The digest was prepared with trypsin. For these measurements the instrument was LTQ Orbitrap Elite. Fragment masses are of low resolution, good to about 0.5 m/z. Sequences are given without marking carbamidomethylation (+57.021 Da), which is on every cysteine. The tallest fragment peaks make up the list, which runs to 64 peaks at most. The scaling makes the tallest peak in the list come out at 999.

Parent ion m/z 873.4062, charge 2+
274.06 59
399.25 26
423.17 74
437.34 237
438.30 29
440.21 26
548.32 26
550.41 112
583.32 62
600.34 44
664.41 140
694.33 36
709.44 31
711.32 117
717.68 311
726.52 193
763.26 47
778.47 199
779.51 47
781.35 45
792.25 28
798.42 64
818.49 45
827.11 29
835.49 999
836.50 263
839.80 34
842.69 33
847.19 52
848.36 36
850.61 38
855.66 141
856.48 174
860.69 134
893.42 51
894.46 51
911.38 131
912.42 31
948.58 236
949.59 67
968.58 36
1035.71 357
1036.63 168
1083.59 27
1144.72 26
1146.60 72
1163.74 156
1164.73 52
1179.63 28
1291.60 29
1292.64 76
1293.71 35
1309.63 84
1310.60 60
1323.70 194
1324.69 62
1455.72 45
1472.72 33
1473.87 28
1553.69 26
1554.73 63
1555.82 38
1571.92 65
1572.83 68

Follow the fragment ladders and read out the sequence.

The precursor m/z of 873.4062 at charge 2+ translates to a neutral mass of 1744.798 Da.

y-ion ladder, read starting at the C-terminus, from H2O plus a proton (19.018):
y? 437.34: +418.32 = a gap, left open
y? 550.41: +113.07 = L/I
y? 664.41: +114.00 = N
y? 778.47: +114.06 = N
y? 835.49: +57.02 = G
y? 948.58: +113.09 = L/I
y? 1035.71: +87.13 = S
y? 1163.74: +128.03 = K/Q
y? 1323.70: +159.96 = C(+57.02)
From the last y ion to the intact peptide (MH+): 422.11 = a gap, left open

b ladder (N-terminus first), start = proton (1.007):
b? 423.17: +422.16 = a gap, left open
b? 583.32: +160.15 = C(+57.02)
b? 711.32: +128.00 = K/Q
b? 798.42: +87.10 = S
b? 911.38: +112.96 = L/I
b? 968.58: +57.20 = G
b? 1309.63: +341.05 = a gap, left open
b? 1472.72: +163.09 = Y
Beyond the last b ion, up to the whole peptide (MH+, less water): 255.07 = possibly R + V (order not shown)

These steps get as far as <422.16>C(K/Q)SLGNNLY<255.07>, leaving the gaps open. Mass does not tell L from I, so L stands for either.

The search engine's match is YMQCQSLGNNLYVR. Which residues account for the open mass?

422.16: YMQ, 422.162 by calculation
255.07: VR, 255.170 by calculation
Whole peptide: calculated 1744.803 Da, measured 1744.798.

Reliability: firm
Annotated peaks: 835.49 = y7, 1035.71 = y9, 717.68 = y12-H2O^2+, 836.50 = y7 M+1, 437.34 = y3, 948.58 = y8, 778.47 = y6, 1323.70 = y11, 726.52 = y12^2+, 1036.63 = y9 M+1, 1163.74 = y10, 664.41 = y5, 911.38 = b7, 711.32 = b5, 550.41 = y4, 1309.63 = b11, 1292.64 = b11-NH3, 423.17 = b3, 1146.60 = y10-NH3, 949.59 = y8 M+1, 798.42 = b6, 1554.73 = b13-NH3, 583.32 = b4, 1324.69 = y11 M+1, 1310.60 = b11 M+1, 1164.73 = y10 M+1, 893.42 = b7-H2O, 894.46 = b7-NH3, 779.51 = y6 M+1, 818.49 = y7-NH3, 1455.72 = b12-NH3, 781.35 = b6-NH3, 1555.82 = b13-NH3 M+1, 694.33 = b5-NH3, 968.58 = b8, 1293.71 = b11-NH3 M+1, 1472.72 = b12, 912.42 = b7 M+1, 1291.60 = b11-H2O, 438.30 = y3 M+1, 1179.63 = b10-NH3, 1473.87 = b12 M+1, 1553.69 = b13-H2O